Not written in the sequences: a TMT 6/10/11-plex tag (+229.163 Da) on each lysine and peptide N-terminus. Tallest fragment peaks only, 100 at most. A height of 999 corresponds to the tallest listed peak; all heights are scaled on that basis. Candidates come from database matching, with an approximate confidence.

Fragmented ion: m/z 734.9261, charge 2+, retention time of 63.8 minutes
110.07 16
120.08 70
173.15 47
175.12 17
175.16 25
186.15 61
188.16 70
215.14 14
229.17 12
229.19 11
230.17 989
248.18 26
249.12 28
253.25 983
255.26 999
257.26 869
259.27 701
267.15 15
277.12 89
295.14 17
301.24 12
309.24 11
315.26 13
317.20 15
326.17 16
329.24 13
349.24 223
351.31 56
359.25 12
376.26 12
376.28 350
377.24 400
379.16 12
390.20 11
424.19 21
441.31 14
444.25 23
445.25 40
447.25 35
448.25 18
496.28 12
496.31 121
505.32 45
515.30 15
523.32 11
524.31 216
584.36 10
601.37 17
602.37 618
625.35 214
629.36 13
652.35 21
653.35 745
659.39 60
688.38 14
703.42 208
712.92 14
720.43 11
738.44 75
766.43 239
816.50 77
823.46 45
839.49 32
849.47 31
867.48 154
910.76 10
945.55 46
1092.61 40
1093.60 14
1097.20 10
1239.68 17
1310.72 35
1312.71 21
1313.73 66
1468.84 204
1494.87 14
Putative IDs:
1. FFELTPEK - 0.50
2. FFEITPEK - 0.50
Measured neutral mass: 1467.838 Da
Ions assigned, assuming the first: 120.08 is Imm-F | 230.17 is cleaved tag | 349.24 is a1 | 359.25 is y1-NH3 | 376.28 is y1 | 377.24 is b1 | 390.20 is internal FEL | 496.31 is a2 | 505.32 is y2 | 524.31 is b2 | 584.36 is y3-H2O | 602.37 is y3 | 625.35 is a3 | 653.35 is b3 | 703.42 is y4 | 738.44 is a4 | 766.43 is b4 | 816.50 is y5 | 839.49 is a5 | 849.47 is b5-H2O | 867.48 is b5 | 945.55 is y6 | 1092.61 is y7 | 1468.84 is parent

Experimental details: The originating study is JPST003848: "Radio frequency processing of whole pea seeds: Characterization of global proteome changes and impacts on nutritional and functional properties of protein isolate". The origin of the sample is Lathyrus oleraceus subsp. oleraceus. Proteolytic enzyme: trypsin. Instrument | Q Exactive.